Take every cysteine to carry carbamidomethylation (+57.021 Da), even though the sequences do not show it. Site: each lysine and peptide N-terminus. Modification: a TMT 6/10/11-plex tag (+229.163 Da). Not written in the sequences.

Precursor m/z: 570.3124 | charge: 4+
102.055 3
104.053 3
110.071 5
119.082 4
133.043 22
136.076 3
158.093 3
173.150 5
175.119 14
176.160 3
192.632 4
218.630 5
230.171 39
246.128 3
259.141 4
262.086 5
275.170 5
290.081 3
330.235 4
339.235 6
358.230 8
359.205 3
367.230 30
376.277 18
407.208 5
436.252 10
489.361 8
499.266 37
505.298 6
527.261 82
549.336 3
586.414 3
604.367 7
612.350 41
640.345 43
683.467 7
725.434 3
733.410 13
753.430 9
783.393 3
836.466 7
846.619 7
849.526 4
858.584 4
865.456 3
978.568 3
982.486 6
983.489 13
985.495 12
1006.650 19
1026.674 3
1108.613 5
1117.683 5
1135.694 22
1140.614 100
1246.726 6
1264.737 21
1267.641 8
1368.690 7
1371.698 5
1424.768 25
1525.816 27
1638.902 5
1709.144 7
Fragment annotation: 102.055 is imm E, 110.071 is imm H, 133.043 is imm C(cam), 230.171 is whole tag, 262.086 is int. TC, 290.081 is int. CE, 339.235 is a1, 367.230 is b1, 376.277 is y1, 489.361 is y2, 499.266 is a2, 527.261 is b2, 612.350 is a3, 640.345 is b3, 725.434 is a4, 753.430 is b4, 836.466 is b5-H2O, 846.619 is y3, 1006.650 is y4, 1117.683 is y5-H2O, 1135.694 is y5, 1246.726 is y6-H2O, 1264.737 is y6, 1424.768 is y7, 1525.816 is y8, 1638.902 is y9
Top hit: HCLLTCEECKIK [99%]
Intensity explained: 62%
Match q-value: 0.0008

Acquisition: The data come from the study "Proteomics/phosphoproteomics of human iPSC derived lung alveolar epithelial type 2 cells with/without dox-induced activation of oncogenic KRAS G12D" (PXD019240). The origin of the sample is Homo sapiens. Conditions of this sample: strain: iPSC line with NKX2-1 GFP and SFTPC tdTomato reporters; material: iPSC-derived alveolar epithelial type 2 cells; genotype: doxycycline-inducible KRAS G12D in AAVS1; extract: whole proteome; tmt mix: doxycycline vs vehicle. Protein digestion was performed with trypsin. Instrument: Q Exactive HF-X. Fragment peaks have been charge-reduced to 1+ wherever their charge could be determined.